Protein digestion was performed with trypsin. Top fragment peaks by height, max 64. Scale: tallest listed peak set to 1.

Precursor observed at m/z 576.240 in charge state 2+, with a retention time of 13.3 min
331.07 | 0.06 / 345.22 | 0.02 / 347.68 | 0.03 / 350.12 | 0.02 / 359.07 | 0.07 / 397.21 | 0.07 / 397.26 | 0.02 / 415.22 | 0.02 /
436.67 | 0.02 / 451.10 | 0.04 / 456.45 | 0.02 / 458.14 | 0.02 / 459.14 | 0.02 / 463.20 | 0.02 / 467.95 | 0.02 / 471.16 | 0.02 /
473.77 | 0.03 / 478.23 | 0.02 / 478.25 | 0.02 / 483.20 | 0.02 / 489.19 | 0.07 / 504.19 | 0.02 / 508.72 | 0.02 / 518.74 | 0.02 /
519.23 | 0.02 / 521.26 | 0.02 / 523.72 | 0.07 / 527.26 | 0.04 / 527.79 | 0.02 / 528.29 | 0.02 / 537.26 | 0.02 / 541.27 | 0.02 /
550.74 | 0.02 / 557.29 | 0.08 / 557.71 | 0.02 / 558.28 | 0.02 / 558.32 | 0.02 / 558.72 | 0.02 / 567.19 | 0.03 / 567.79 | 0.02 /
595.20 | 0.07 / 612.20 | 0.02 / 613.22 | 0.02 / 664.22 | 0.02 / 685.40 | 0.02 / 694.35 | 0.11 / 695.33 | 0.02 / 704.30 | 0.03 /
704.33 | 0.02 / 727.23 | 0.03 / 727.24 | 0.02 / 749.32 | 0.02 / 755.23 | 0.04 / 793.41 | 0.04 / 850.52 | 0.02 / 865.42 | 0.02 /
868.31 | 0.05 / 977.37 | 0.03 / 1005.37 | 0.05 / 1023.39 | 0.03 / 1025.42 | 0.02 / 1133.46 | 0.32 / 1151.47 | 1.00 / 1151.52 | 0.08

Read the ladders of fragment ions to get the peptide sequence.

The precursor has m/z 576.240 and charge 2+, which gives a neutral mass of 1150.465 Da.

From the C-terminus, the y series, with water plus one proton (19.018) as its origin:
y? 397.26: +378.24 = an unassigned stretch
y? 557.29: +160.03 = C(+57.02)
y? 694.35: +137.06 = H
y? 793.41: +99.06 = V
What remains between the final y ion and the whole peptide (MH+)? 358.06 = an unassigned stretch

b series, N-terminal end first, starting from the mass of a proton (1.007):
b? 359.07: +358.06 = an unassigned stretch
b? 458.14: +99.07 = V
b? 595.20: +137.06 = H
b? 755.23: +160.03 = C(+57.02)
b? 868.31: +113.08 = L/I
b? 1005.37: +137.06 = H
How far from the last b ion to MH+ minus water? 128.09 = K

Together the steps give <358.06>VHC(+57.02)LHK, with each open stretch written as its mass. Each L may be isoleucine.

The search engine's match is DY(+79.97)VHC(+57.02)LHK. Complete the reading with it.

The gap of 358.06 is DY(+79.97), calculated 358.057.
The peptide's calculated mass is 1150.463 Da.

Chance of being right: 99%
Annotated peaks: 331.07 is a2; 347.68 is y5++; 359.07 is b2; 397.21 is y6++; 397.26 is y3; 458.14 is b3; 527.26 is prec-H3PO4++; 557.29 is y4; 595.20 is b4; 694.35 is y5; 727.23 is a5; 755.23 is b5; 793.41 is y6; 868.31 is b6; 977.37 is a7; 1005.37 is b7; 1151.47 is prec